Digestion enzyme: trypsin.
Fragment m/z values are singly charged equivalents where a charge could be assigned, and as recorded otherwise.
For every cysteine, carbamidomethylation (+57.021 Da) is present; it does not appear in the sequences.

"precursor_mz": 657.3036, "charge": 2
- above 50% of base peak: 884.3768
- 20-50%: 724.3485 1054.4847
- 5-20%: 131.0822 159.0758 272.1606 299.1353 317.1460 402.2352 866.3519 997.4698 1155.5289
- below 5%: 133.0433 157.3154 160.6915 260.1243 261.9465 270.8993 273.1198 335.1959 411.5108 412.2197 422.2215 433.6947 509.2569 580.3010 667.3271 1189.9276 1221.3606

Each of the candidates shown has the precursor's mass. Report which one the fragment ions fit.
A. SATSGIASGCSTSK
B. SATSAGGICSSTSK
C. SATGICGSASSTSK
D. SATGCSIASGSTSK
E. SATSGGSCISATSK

Choice C (SATGICGSASSTSK). Tally of matched b and y ions: 6 for A, 7 for B, 13 for C, 8 for D and 5 for E.

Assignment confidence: confident
Fragment matches: 335.20 (y3); 422.22 (y4); 509.26 (y5); 580.30 (y6); 667.33 (y7); 724.35 (y8); 884.38 (y9); 997.47 (y10); 1054.48 (y11); 1155.53 (y12); 159.08 (b2); 260.12 (b3); 317.15 (b4); 433.69 (y9-H2O²⁺); 299.14 (b4-H2O); 412.22 (b5-H2O); 131.08 (a2); 272.16 (int. TGI); 133.04 (C(cam) immonium)